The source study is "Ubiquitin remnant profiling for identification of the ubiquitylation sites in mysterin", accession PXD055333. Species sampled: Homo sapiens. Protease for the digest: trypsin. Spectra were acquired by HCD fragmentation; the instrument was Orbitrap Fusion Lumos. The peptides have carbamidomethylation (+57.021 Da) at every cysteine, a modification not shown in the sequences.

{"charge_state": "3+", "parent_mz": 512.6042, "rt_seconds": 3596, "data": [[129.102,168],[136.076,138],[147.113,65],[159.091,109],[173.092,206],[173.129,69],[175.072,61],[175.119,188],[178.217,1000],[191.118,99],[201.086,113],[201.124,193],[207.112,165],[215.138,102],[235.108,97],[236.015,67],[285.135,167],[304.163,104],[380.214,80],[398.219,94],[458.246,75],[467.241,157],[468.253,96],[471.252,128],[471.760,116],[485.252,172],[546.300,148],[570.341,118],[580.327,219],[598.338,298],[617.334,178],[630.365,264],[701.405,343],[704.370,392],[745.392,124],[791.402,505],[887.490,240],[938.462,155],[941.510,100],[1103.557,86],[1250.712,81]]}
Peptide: HFLSIFSSAK[GG]ER (very high, 99%)
PTMs: a diglycine remnant of ubiquitin on K10 | Molecular formula: C69H106N20O20 | Monoisotopic mass: 1534.7892 Da | Error: +1.0 ppm | Explained intensity: 49% | Cleavages seen: 10 of 11 | Protein's organism: Homo sapiens
Peak annotations:
int. LS-CO	173.129
int. SS	175.072
y1	175.119
int. LS	201.124
int. FS-CO	207.112
int. FS	235.108
b2	285.135
y2	304.163
b3-H2O	380.214
b3	398.219
b4-H2O	467.241
b4	485.252
y3	546.300
a5	570.341
b5-H2O	580.327
b5	598.338
y4	617.334
y5	704.370
y6	791.402
y7	938.462